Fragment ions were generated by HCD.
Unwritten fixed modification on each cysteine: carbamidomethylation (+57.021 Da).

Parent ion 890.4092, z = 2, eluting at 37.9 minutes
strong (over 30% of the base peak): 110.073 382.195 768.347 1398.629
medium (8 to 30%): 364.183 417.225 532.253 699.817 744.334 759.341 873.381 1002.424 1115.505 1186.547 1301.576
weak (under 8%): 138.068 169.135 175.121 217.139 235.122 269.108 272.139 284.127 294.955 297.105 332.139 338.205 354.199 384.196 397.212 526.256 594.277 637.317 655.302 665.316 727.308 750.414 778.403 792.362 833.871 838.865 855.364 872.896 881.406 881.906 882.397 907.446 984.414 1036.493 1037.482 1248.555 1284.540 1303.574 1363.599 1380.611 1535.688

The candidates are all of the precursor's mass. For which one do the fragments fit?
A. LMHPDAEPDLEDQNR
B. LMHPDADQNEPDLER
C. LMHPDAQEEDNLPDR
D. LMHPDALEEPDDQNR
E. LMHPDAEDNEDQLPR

Select D (LMHPDALEEPDDQNR). Matches among the b and y ions: 16 for A, 13 for B, 12 for C, 21 for D and 12 for E.

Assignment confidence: 99%
Annotated peaks: 175.121 = y(1)+ | 417.225 = y(3)+ | 532.253 = y(4)+ | 744.334 = y(6)+ | 873.381 = y(7)+ | 1002.424 = y(8)+ | 1115.505 = y(9)+ | 1186.547 = y(10)+ | 1301.576 = y(11)+ | 1398.629 = y(12)+ | 699.817 = y(12)++ | 1535.688 = y(13)+ | 768.347 = y(13)++ | 833.871 = y(14)++ | 382.195 = b(3)+ | 594.277 = b(5)+ | 665.316 = b(6)+ | 778.403 = b(7)+ | 907.446 = b(8)+ | 1036.493 = b(9)+ | 1363.599 = b(12)+ | 272.139 = y(2)-NH3+ | 727.308 = y(6)-NH3+ | 855.364 = y(7)-H2O+ | 984.414 = y(8)-H2O+ | 1284.540 = y(11)-NH3+ | 1380.611 = y(12)-H2O+ | 759.341 = y(13)-H2O++ | 364.183 = b(3)-H2O+ | 217.139 = a(2)+ | 354.199 = a(3)+ | 637.317 = a(6)+ | 881.406 = parent-H2O++ | 881.906 = parent-NH3++ | 235.122 = int. HP | 269.108 = int. MH | 284.127 = int. PDA | 397.212 = int. PDAL | 526.256 = int. PDALE | 655.302 = int. PDALEE | 110.073 = H immonium